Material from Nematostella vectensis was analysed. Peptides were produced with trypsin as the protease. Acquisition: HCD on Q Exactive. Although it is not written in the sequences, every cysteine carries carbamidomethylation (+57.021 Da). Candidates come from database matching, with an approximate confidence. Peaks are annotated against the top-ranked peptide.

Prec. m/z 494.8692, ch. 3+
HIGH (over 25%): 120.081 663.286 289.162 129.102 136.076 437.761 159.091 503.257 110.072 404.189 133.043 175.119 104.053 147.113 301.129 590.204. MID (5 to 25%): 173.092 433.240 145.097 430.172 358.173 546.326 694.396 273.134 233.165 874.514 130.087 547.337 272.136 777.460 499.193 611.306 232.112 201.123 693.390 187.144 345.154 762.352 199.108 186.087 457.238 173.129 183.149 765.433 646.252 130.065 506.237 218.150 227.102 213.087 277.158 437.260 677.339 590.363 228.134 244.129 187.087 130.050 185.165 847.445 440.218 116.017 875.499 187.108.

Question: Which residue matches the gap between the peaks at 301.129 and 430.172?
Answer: gap=129.043; residue=glutamate (E); residue mass=129.043

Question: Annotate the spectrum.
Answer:
y1	175.119
y2	289.162
y3	404.189
y4	503.257
y5	663.286
y6	762.352
b2	301.129
b3	430.172
b4	590.204
y2-NH3	272.136
a2	273.134
M immonium	104.053
C(cam) immonium	133.043
W immonium	159.091

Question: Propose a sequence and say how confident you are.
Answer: NWECMVCVDNR, 0.99

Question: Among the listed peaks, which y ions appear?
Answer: y1, y2, y3, y4, y5 and y6.